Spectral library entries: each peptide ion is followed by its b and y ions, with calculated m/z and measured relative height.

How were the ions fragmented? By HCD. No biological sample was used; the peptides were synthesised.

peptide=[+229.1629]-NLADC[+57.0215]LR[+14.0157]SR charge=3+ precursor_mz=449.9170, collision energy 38
-----
• peak(175.1190, 19) [y1+]
• peak(216.6375, 1) [y3++]
• peak(262.1510, 18) [y2+]
• peak(273.1795, 4) [y4++]
• peak(344.2131, 45) [b1+]
• peak(353.1949, 100) [y5++]
• peak(410.7083, 5) [y6++]
• peak(432.2677, 1) [y3+]
• peak(446.2269, 7) [y7++]
• peak(457.2972, 48) [b2+]
• peak(502.7689, 9) [y8++]
• peak(528.3343, 22) [b3+]
• peak(543.8000, 2) [b7++]
• peak(545.3518, 3) [y4+]
• peak(643.3613, 43) [b4+]
• peak(705.3824, 2) [y5+]
• peak(803.3919, 14) [b5+]
• peak(820.4094, 1) [y6+]
• peak(891.4465, 1) [y7+]
• peak(916.4760, 1) [b6+]
-----

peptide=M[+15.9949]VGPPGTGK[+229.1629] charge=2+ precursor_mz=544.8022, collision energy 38
-----
• peak(247.1111, 30) [b2+]
• peak(304.1326, 26) [b3+]
• peak(344.7132, 27) [y5++]
• peak(376.2757, 21) [y1+]
• peak(393.2396, 82) [y6++]
• peak(421.7503, 4) [y7++]
• peak(433.2972, 25) [y2+]
• peak(534.3448, 20) [y3+]
• peak(591.3663, 33) [y4+]
• peak(688.4191, 100) [y5+]
• peak(785.4719, 36) [y6+]
• peak(842.4933, 34) [y7+]
-----

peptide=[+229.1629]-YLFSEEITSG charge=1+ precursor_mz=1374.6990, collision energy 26
-----
• peak(393.2336, 13) [b1+]
• peak(506.3176, 20) [b2+]
• peak(653.3860, 28) [b3+]
• peak(740.4180, 17) [b4+]
• peak(869.4606, 30) [b5+]
• peak(998.5032, 90) [b6+]
• peak(1111.5873, 100) [b7+]
• peak(1212.6350, 54) [b8+]
• peak(1299.6670, 24) [b9+]
-----

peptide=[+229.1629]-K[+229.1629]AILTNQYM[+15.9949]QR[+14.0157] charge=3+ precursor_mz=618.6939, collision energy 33
-----
• peak(189.1346, 36) [y1+]
• peak(294.2177, 14) [b1++]
• peak(317.1932, 9) [y2+]
• peak(329.7362, 40) [b2++]
• peak(386.2783, 100) [b3++]
• peak(442.8203, 73) [b4++]
• peak(493.3441, 35) [b5++]
• peak(550.3656, 33) [b6++]
• peak(587.4281, 5) [b1+]
• peak(614.3949, 91) [b7++]
• peak(627.2919, 12) [y4+]
• peak(658.4652, 4) [b2+]
• peak(695.9266, 28) [b8++]
• peak(755.3505, 4) [y5+]
• peak(769.4443, 10) [b9++]
• peak(771.5493, 6) [b3+]
• peak(833.4736, 7) [b10++]
• peak(869.3934, 12) [y6+]
• peak(884.6334, 7) [b4+]
• peak(970.4411, 16) [y7+]
• peak(1083.5251, 13) [y8+]
• peak(1196.6093, 4) [y9+]
-----